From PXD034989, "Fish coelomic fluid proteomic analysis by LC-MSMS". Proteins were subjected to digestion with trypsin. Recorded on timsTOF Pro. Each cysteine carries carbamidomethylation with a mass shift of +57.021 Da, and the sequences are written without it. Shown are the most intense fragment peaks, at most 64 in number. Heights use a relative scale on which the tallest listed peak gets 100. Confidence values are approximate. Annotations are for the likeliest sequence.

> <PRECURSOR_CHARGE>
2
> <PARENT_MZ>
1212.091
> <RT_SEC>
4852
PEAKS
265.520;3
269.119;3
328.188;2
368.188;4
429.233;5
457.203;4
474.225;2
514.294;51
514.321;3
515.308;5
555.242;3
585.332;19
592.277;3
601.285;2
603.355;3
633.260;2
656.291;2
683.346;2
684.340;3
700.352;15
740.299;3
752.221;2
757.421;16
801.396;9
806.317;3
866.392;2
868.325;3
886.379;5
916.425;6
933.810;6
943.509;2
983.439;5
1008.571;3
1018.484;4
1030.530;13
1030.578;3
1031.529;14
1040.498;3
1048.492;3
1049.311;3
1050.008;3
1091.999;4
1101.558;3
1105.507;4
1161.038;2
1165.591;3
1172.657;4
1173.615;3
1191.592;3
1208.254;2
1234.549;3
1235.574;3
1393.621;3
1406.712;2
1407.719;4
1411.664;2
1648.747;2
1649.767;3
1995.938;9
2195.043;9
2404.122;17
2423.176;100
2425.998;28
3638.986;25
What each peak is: [(2423.176, "p"), (514.294, "y5"), (585.332, "y6"), (757.421, "y8"), (700.352, "b7"), (1031.529, "y10 M+1"), (1030.530, "y10"), (801.396, "b8"), (2195.043, "y22"), (916.425, "b9"), (429.233, "b4"), (1393.621, "b14"), (1048.492, "y21++"), (1101.558, "y11"), (1648.747, "b16-H2O"), (1406.712, "y14"), (943.509, "y9"), (328.188, "b3"), (601.285, "b6")]
Rank 1: DLVTGDVTDTSFAASWTAAPGNVK
Conf.: firm, 99%
Also possible: nothing close
PTMs: none; Explained intensity: 57%; Bond coverage: 14 of 23; Residues the ladder does not order: D1-L2, G5-D6, S11-A13, T17-A18, P20-K24